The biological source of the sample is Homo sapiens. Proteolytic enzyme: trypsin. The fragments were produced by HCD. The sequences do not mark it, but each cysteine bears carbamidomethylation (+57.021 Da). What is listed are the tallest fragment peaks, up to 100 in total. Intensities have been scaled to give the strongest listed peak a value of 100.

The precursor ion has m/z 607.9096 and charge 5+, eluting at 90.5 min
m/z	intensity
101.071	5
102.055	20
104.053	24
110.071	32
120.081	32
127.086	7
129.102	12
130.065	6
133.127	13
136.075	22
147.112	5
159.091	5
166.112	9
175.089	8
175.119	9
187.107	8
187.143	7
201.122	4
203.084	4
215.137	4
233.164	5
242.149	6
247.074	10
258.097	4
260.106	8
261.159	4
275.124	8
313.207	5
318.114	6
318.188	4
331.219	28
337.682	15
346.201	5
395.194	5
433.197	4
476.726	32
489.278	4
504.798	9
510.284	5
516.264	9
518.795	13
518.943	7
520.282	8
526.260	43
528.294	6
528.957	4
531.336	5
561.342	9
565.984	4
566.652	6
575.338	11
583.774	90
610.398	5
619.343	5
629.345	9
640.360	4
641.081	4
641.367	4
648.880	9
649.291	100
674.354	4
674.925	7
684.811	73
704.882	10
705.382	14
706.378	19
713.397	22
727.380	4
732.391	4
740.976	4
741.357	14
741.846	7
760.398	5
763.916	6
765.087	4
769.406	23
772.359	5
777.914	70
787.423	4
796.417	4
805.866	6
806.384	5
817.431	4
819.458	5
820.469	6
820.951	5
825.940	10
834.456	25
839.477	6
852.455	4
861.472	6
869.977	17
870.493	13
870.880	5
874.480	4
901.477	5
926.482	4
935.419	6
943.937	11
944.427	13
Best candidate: KKLQSLSNHLFEELAMDVYDEVDRR
How sure: secure
Chemical formula: C132H211N37O43S | Theoretical neutral mass: 3034.5182 Da | Precursor error: -2.2 ppm | Matched intensity: 73% | Backbone bonds with an ion: 14 of 24 | Order not shown by the fragments: L3-H9, F11-E12, E21-D23
Explained peaks: y1+ 175.12; y2+ 331.22; y2++ 166.11; y5+ 674.35; y5++ 337.68; y6++ 395.19; y7++ 476.73; y8++ 526.26; y9++ 583.77; y10++ 649.29; y10+++ 433.20; y11++ 684.81; y12++ 741.36; y13++ 805.87; y15++ 943.94; b2++ 129.10; b9++ 518.80; b9+++ 346.20; b10++ 575.34; b12++ 713.40; b13++ 777.91; b13+++ 518.94; b14++ 834.46; b15++ 869.98; y2-H2O+ 313.21; y6-NH3+ 772.36; y7-NH3+ 935.42; b9-NH3++ 510.28; b11-NH3++ 640.36; b12-NH3++ 704.88; b13-NH3++ 769.41; b14-NH3++ 825.94; b16-H2O++ 926.48; int. AM-CO 175.09; int. SL 201.12; int. AM 203.08; int. LF-CO 233.16; int. LQ 242.15; int. MD 247.07; int. LF 261.16; imm Q 101.07; imm E 102.06; imm M 104.05; imm H 110.07; imm F 120.08; imm Y 136.08; b12-NH3++ iso1 705.38
Probably mixed in: HHLQIPIHFPKDFLSVMLEK, charge 4, m/z 608.08; its peaks: y1+ 147.11; b2+ 275.12; b4+ 516.26; y5+ 619.34; b5+ 629.35; y6+ 706.38; y7+ 819.46